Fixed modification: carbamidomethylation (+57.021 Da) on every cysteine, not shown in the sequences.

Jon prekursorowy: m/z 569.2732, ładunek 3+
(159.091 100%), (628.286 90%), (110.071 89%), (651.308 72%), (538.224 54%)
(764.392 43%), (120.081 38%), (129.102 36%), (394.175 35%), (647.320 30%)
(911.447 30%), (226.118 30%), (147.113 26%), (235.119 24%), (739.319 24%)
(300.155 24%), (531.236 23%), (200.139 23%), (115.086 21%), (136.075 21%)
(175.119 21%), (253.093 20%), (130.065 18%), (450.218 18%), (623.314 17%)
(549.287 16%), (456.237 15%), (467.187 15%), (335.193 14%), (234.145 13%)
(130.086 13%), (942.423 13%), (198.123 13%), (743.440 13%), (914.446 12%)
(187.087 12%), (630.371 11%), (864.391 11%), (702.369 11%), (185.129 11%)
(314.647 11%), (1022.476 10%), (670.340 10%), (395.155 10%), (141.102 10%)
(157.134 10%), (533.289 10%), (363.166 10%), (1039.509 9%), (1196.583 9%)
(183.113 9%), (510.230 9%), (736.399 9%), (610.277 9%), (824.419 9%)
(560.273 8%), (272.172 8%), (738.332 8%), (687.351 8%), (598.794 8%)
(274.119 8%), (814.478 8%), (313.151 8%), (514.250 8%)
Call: HDVDALLWQPHCSK (prob. 0.99)
PTMs: only the fixed ones | Calculated mass: 1704.8042 Da | Precursor mass error: -3.8 ppm | Bonds covered: 10 of 13 | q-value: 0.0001 | Neutral mass: 1704.798 Da | Residues the ladder does not order: H1-D2, V3-D4, W8-Q9
Explained peaks:
  110.07 imm. H
  129.10 y1-H2O
  130.09 y1-NH3
  147.11 y1
  157.13 internal AL-CO
  159.09 imm. W
  185.13 internal AL
  198.12 internal QP-CO
  226.12 internal QP
  234.15 y2
  235.12 internal PH
  253.09 b2
  300.16 internal DAL
  314.65 y5^2+
  394.18 y3
  467.19 b4
  510.23 a5
  531.24 y4
  538.22 b5
  610.28 y5-H2O
  623.31 a6
  628.29 y5
  651.31 b6
  736.40 a7
  738.33 y6-H2O
  739.32 y6-NH3
  764.39 b7
  942.42 y7

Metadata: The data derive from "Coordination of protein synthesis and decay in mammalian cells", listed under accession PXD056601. Sample organism: Mus musculus. The proteins underwent trypsin digestion. For these measurements the instrument was Orbitrap Exploris 480 and fragmentation was done by HCD.